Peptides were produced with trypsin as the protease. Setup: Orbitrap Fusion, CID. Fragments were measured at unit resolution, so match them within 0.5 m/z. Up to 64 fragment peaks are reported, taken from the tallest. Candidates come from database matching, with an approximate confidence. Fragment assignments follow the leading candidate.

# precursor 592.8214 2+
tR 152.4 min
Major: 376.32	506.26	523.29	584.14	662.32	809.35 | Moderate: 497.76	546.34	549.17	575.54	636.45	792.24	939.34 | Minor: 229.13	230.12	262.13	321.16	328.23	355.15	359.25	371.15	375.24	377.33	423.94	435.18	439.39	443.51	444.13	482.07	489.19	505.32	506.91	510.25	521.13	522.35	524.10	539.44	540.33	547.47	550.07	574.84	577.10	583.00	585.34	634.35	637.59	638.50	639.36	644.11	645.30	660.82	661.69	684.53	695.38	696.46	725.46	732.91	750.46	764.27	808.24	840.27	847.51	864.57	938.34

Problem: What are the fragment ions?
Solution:
y1 376.32
y2 523.29
y3 636.45
y4 750.46
y5 864.57
b4 549.17
b5 662.32
b6 809.35
y2-18 505.32
y5-17 847.51
b5-17 645.30
a5 634.35
y6^2 or y2-17 506.26
p-18^2 584.14
y1 13C 377.33
y2 13C 524.10
b4 13C 550.07
y3 13C 637.59

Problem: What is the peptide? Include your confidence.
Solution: [Acetyl]-MFNNLFK[TMT6plex] - 99%